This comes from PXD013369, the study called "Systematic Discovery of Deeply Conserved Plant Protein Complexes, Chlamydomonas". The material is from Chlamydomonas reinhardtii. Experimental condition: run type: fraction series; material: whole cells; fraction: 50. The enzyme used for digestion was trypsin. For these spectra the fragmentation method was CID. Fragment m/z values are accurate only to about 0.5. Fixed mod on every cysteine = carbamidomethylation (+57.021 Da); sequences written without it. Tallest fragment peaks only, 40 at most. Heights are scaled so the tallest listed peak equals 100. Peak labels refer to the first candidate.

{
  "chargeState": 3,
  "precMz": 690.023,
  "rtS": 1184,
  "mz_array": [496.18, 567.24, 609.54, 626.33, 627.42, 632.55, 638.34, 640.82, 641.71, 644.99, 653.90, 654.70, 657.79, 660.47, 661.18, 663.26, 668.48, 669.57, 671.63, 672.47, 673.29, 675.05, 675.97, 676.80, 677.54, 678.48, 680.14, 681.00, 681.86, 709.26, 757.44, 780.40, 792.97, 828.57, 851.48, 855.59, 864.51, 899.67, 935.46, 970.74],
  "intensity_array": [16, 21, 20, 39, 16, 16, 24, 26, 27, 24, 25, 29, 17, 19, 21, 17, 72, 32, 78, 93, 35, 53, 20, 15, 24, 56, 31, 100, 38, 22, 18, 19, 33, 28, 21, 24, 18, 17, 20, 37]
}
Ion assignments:
- 496.18: y4
- 567.24: y5
- 638.34: y6
- 709.26: y7
- 780.40: y8
- 851.48: y9
- 671.63: y15^2
- 757.44: y17^2
- 792.97: y18^2
- 828.57: y19^2
- 899.67: y21^2
- 935.46: y22^2
- 970.74: y23^2
- 626.33: b8
- 609.54: b15^2
- 644.99: b16^2
- 680.14: b17^2
- 627.42: b8 iso1
Match: KAAAAAAATSSSSAAAAAAAHSPR - 0.99
Calculated monoisotopic mass: 2067.0457 Da; Matched intensity: 38%; Backbone bonds with an ion: 14 of 23; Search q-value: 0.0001; Source protein: Uncharacterized protein (CHLRE_11g481500v5, A0A2K3D8R8); Residues: 145-168; Taxon: Chlamydomonas reinhardtii; Observed mass: 2067.047 Da